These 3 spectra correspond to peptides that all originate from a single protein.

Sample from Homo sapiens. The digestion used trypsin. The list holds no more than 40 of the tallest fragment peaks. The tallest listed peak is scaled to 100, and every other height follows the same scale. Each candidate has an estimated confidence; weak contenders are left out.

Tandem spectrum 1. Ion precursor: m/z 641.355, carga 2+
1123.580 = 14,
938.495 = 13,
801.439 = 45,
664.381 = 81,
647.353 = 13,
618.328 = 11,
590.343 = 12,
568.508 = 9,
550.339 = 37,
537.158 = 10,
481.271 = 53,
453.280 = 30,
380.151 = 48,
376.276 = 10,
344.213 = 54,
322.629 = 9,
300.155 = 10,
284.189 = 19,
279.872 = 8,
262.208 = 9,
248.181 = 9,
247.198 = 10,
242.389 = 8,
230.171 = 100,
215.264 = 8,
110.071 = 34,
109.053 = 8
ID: [+229.1629]-NHHNSSK[+229.1629] - 98%
Assignments:
1123.580 = 14 (unknown),
938.495 = 13 (y6),
801.439 = 45 (y5),
664.381 = 81 (y4),
647.353 = 13 (y4-NH3),
618.328 = 11 (b3),
590.343 = 12 (unknown),
568.508 = 9 (unknown),
550.339 = 37 (y3),
537.158 = 10 (unknown),
481.271 = 53 (b2),
453.280 = 30 (a2),
380.151 = 48 (unknown),
376.276 = 10 (y1),
344.213 = 54 (b1),
322.629 = 9 (unknown),
300.155 = 10 (unknown),
284.189 = 19 (unknown),
279.872 = 8 (unknown),
262.208 = 9 (unknown),
248.181 = 9 (unknown),
247.198 = 10 (unknown),
242.389 = 8 (unknown),
230.171 = 100 (tag ion),
215.264 = 8 (unknown),
110.071 = 34 (imm. H),
109.053 = 8 (unknown)

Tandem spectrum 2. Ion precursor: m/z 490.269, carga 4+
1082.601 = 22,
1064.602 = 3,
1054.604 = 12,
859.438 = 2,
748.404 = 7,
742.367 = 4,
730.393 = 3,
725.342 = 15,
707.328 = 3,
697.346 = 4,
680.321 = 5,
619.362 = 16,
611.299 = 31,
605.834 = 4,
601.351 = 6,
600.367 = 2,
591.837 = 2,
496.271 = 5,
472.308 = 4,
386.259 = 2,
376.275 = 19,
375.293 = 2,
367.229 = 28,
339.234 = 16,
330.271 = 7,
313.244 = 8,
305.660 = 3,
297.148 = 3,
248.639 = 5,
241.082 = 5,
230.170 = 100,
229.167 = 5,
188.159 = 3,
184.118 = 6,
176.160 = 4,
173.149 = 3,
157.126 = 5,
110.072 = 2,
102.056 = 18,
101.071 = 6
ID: [+229.1629]-HEDNK[+229.1629]QEENK[+229.1629] - 99%
Assignments:
1082.601 = 22 (b5),
1064.602 = 3 (unknown),
1054.604 = 12 (a5),
859.438 = 2 (y5-NH3),
748.404 = 7 (y4),
742.367 = 4 (unknown),
730.393 = 3 (y4-H2O),
725.342 = 15 (b4),
707.328 = 3 (b4-H2O),
697.346 = 4 (a4),
680.321 = 5 (unknown),
619.362 = 16 (y3),
611.299 = 31 (b3),
605.834 = 4 (b6 2+),
601.351 = 6 (y3-H2O),
600.367 = 2 (internal-NK[+229.1629]Q),
591.837 = 2 (unknown),
496.271 = 5 (b2),
472.308 = 4 (y2-H2O),
386.259 = 2 (unknown),
376.275 = 19 (y1),
375.293 = 2 (unknown),
367.229 = 28 (b1),
339.234 = 16 (a1),
330.271 = 7 (unknown),
313.244 = 8 (unknown),
305.660 = 3 (unknown),
297.148 = 3 (b3-H2O 2+),
248.639 = 5 (b2 2+),
241.082 = 5 (unknown),
230.170 = 100 (tag ion),
229.167 = 5 (unknown),
188.159 = 3 (unknown),
184.118 = 6 (b1 2+),
176.160 = 4 (unknown),
173.149 = 3 (unknown),
157.126 = 5 (unknown),
110.072 = 2 (imm. H),
102.056 = 18 (imm. E),
101.071 = 6 (imm. Q)

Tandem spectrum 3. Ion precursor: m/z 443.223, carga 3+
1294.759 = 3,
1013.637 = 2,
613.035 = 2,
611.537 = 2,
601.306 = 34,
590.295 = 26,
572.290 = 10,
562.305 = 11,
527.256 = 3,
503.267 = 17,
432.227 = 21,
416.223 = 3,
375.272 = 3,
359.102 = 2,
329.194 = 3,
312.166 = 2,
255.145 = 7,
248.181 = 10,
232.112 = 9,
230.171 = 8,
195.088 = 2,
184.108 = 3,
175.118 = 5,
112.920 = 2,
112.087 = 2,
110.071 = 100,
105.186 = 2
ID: [+229.1629]-SDASHGQSGPR - 99%
Assignments:
1294.759 = 3 (unknown),
1013.637 = 2 (unknown),
613.035 = 2 (unknown),
611.537 = 2 (unknown),
601.306 = 34 (y6),
590.295 = 26 (b4),
572.290 = 10 (b4-H2O),
562.305 = 11 (a4),
527.256 = 3 (y5-NH3),
503.267 = 17 (b3),
432.227 = 21 (b2),
416.223 = 3 (y4),
375.272 = 3 (unknown),
359.102 = 2 (unknown),
329.194 = 3 (y3),
312.166 = 2 (y3-NH3),
255.145 = 7 (y2-NH3),
248.181 = 10 (unknown),
232.112 = 9 (unknown),
230.171 = 8 (tag ion),
195.088 = 2 (internal-HG),
184.108 = 3 (unknown),
175.118 = 5 (y1),
112.920 = 2 (unknown),
112.087 = 2 (imm. R-NH3),
110.071 = 100 (imm. H),
105.186 = 2 (unknown)

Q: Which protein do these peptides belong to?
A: Filaggrin (FLG, P20930).